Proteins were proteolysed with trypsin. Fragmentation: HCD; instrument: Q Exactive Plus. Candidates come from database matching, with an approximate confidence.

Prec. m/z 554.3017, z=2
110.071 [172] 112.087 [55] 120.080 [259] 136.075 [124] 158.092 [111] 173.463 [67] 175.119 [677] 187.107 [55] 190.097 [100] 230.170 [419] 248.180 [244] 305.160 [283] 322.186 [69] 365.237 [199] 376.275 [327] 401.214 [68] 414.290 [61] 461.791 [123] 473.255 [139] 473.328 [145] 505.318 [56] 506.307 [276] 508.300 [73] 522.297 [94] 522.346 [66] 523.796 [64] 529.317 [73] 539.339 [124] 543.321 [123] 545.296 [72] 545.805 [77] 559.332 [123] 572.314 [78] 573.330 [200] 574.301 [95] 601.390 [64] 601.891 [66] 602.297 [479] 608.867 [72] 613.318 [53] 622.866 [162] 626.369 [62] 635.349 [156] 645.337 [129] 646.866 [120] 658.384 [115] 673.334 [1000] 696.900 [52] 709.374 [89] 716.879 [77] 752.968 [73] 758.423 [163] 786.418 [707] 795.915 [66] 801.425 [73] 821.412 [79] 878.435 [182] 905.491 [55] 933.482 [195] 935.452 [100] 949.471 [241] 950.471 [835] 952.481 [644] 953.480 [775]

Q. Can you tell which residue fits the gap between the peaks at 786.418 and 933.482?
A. That is a gap of 147.064, so it matches phenylalanine (F) (residue mass 147.068).

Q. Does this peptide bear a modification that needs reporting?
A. Yes, the peptide has a TMT 6/10/11-plex tag on the N-terminus.

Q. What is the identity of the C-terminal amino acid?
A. The residue is arginine (R).

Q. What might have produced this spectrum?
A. [TMT6plex]-GGEEAIFR
Estimated probability: 99%

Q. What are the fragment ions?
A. 175.119 y1; 322.186 y2; 506.307 y4; 635.349 y5; 821.412 y7; 473.255 b3; 602.297 b4; 673.334 b5; 786.418 b6; 933.482 b7; 158.092 y1-NH3; 305.160 y2-NH3; 574.301 a4; 645.337 a5; 758.423 a6; 905.491 a7; 545.296 parent-H2O++; 112.087 immonium R-NH3; 120.080 immonium F; 230.170 tag ion

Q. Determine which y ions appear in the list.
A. y1, y2, y4, y5 and y7.

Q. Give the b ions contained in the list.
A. b3, b4, b5, b6 and b7.